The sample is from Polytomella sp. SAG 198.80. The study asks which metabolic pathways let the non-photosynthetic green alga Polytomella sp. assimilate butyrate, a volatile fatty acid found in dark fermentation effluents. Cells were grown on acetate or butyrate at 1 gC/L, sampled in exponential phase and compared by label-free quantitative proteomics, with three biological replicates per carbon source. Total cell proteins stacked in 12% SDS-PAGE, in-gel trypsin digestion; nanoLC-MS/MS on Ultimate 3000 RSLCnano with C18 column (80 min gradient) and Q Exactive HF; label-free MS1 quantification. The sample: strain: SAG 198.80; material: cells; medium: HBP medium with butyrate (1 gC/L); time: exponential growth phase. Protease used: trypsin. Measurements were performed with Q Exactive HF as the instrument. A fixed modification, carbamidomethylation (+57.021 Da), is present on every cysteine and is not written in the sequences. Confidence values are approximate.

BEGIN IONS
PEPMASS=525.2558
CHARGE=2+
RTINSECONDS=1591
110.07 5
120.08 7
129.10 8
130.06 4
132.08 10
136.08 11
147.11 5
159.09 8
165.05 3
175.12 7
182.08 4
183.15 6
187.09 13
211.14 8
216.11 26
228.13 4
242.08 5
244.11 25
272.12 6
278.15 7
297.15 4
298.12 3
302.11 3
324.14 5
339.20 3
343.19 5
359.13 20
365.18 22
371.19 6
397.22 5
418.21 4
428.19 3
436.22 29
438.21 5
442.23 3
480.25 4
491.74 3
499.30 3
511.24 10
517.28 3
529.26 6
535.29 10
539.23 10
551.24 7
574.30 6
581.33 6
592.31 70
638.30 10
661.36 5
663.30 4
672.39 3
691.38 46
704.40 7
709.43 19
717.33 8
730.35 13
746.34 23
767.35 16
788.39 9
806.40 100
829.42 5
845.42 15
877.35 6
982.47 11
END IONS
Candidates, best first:
1) GWDVGVASMK - very high
Modified residues: none; Elemental formula: C46H72N12O14S; Monoisotopic mass: 1048.5012 Da; Mass error: -3.9 ppm; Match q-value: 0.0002; Protein match: peptidylprolyl isomerase (PPAR00522_LOCUS7762, A0A7S0UYM0); Neutral mass: 1048.497 Da; Order not fixed by the main ion series: G1-W2
Peak assignments:
y1: 147.11
y2: 278.15
y3: 365.18
y4: 436.22
y5: 535.29
y6: 592.31
y7: 691.38
y8: 806.40
b2: 244.11
b3: 359.13
y1-H2O: 129.10
y4-H2O: 418.21
y5-H2O: 517.28
y6-H2O: 574.30
y8-H2O: 788.39
a2: 216.11
int. GVA: 228.13
int. DVG: 272.12
int. WD: 302.11
int. DVGV: 371.19
Imm-W: 159.09